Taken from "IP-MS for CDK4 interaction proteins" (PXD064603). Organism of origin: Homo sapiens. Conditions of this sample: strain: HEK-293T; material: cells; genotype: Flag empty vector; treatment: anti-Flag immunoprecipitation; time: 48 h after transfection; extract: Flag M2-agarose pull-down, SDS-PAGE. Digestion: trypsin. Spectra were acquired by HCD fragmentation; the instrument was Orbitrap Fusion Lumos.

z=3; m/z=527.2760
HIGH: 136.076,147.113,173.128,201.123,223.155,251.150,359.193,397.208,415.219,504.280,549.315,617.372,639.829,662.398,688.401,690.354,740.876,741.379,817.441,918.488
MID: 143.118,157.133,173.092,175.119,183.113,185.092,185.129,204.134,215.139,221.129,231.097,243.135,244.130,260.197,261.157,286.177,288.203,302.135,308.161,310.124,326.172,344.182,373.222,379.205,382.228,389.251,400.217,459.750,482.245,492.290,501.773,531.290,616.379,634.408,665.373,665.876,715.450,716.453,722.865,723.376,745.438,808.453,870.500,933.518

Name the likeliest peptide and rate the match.
1. VTTFEH[+57.0215]QYVSAIK (85%)
2. something unlisted (15%)

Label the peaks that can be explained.
136.08 (immonium Y), 147.11 (y1), 173.13 (a2), 183.11 (b2-H2O), 201.12 (b2), 260.20 (y2), 501.77 (y8++), 639.83 (y10++), 690.35 (y11++), 740.88 (y12++), 741.38 (y12++ M+1), 808.45 (y7)

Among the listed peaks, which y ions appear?
y1, y2, y7, y8, y10, y11 and y12.